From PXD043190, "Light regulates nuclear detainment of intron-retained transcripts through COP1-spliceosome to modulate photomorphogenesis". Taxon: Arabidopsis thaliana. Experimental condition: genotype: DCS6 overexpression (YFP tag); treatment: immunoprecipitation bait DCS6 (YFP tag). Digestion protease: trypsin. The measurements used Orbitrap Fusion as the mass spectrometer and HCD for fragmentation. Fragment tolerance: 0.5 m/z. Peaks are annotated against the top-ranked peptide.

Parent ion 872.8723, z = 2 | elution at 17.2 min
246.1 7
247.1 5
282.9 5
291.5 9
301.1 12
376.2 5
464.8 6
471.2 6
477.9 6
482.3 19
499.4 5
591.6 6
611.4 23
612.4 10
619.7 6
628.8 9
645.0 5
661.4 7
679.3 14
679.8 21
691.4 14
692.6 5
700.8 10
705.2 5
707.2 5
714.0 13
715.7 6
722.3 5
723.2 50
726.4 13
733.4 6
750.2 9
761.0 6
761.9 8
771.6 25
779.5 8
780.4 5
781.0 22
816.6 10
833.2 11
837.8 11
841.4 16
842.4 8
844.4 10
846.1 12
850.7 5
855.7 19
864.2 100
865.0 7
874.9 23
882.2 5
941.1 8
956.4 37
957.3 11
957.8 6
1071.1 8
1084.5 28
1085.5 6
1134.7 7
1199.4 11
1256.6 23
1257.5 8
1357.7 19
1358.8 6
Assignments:
246.1	y2+
482.3	y4+
611.4	y5+
726.4	y6+
841.4	y7+
956.4	y8+
1084.5	y9+
1199.4	y10+
1256.6	y11+
628.8	y11++
1357.7	y12+
679.3	y12++
723.2	y13++
837.8	y15++
301.1	b3+
661.4	b7+
700.8	b13++
714.0	y13-H2O++
471.2	b5-H2O+
864.2	precursor-H2O++
612.4	y5+ 13C
842.4	y7+ 13C
957.3	y8+ 13C
1085.5	y9+ 13C
1257.5	y11+ 13C
1358.8	y12+ 13C
Likeliest peptide: ANDSTGDKDDDEHVAR (0.99)
PTMs: none; Theoretical neutral mass: 1743.7296 Da; Bond coverage: 13 of 15; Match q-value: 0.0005; Stretches of unproven order: N2-D3, A15-R16